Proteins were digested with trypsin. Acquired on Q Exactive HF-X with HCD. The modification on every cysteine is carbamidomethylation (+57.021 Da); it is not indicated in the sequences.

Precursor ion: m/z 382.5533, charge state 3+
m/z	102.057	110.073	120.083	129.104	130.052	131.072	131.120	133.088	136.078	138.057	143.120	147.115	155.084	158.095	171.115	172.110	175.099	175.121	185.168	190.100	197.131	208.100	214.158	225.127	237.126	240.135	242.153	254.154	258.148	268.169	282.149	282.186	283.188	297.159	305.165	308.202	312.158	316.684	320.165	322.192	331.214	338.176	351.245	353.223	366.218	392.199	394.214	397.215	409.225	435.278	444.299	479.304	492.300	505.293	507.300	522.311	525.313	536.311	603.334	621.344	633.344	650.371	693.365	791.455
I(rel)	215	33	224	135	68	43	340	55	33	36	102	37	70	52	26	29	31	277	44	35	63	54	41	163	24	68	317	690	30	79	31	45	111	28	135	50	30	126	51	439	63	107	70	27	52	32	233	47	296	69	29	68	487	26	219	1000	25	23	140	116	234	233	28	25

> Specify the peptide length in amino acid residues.
It contains 10 residues.

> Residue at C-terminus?
The residue is arginine (R).

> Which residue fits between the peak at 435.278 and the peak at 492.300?
The distance between the peaks is 57.022, which fits the residue mass of glycine (G), 57.021.

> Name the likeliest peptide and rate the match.
EKPGLEGIFR (confidence 99%)

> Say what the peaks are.
102.057 a1+
120.083 F immonium
143.120 internal-GL-CO
155.084 internal-PG
158.095 y1-NH3+
171.115 internal-GL
175.121 y1+
240.135 b2-H2O+
254.154 b5-H2O++
258.148 b2+
268.169 internal-PGL
305.165 y2-NH3+
322.192 y2+
338.176 b3-NH3+
394.214 b4-H2O+
397.215 internal-PGLE
435.278 y3+
492.300 y4+
507.300 b5-H2O+
525.313 b5+
603.334 y5-H2O+
621.344 y5+
693.365 b7-H2O+
791.455 y7+

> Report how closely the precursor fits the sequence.
m/z (calc) = 382.5486; error = +12.2 ppm.

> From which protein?
Ribonuclease R (rnr, A0A5F0MHQ2, Carnobacterium divergens), residues 69 to 78.

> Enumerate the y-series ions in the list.
y1, y2, y3, y4, y5 and y7.